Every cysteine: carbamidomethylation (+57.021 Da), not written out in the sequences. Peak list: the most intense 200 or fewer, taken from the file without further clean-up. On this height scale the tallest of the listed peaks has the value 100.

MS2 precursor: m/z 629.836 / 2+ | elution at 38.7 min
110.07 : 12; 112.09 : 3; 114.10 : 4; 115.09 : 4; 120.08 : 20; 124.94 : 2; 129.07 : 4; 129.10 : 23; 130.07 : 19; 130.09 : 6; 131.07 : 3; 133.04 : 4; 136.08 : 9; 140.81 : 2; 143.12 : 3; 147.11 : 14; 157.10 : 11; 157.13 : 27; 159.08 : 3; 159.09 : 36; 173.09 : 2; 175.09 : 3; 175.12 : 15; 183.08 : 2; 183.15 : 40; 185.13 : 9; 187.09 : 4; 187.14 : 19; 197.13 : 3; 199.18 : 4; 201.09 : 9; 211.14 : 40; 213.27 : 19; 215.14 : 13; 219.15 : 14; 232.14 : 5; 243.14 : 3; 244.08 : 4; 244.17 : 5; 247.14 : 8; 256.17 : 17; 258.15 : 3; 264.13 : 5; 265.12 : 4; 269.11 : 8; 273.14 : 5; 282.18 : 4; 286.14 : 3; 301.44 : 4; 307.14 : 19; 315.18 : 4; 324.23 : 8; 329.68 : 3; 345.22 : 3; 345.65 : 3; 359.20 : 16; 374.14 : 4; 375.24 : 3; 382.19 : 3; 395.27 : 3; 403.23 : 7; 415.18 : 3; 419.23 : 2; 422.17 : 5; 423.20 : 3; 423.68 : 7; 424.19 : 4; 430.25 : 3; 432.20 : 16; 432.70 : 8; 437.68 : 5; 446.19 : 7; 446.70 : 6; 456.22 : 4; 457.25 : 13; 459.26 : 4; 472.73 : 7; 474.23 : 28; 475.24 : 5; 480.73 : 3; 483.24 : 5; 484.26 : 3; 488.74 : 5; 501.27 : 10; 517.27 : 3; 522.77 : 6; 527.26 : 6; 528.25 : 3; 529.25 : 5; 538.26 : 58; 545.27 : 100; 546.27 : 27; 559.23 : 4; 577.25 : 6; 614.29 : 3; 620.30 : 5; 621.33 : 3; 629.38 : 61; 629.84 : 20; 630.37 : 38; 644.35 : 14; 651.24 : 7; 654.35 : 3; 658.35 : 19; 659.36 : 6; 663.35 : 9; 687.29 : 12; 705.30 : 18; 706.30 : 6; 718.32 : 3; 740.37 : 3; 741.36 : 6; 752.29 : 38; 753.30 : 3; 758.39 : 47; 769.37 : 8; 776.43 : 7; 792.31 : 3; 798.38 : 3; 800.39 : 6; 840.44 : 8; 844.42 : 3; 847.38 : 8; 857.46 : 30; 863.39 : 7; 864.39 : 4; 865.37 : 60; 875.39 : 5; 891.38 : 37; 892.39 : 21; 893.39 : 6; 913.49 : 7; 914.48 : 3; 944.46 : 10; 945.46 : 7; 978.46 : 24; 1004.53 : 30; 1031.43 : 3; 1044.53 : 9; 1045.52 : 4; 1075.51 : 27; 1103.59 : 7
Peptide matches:
1) TIMHLMINSAK (confidence 90%)
PTMs: none; Elemental formula: C54H95N15O15S2; Share of listed intensity explained: 10%; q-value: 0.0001; Measured neutral mass: 1257.657 Da; Residues the ladder does not order: T1-I2, M6-I7, N8-A10
Peak identities: [(110.07, "immonium H"), (129.10, "y1-18"), (130.09, "y1-17"), (147.11, "y1"), (187.14, "a2"), (197.13, "b2-18"), (215.14, "b2"), (258.15, "y5-17(2+)"), (419.23, "y4"), (457.25, "y8(2+)"), (483.24, "b4"), (522.77, "y9(2+)"), (621.33, "prec-17(2+)"), (663.35, "y6"), (776.43, "y7"), (840.44, "b7"), (913.49, "y8"), (1044.53, "y9")]

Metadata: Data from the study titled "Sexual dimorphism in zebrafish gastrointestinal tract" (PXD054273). The sample under study is from Danio rerio. Sample details: material: gastrointestinal tract. Digestion: trypsin. The instrument was Q Exactive HF, and the fragmentation method was HCD.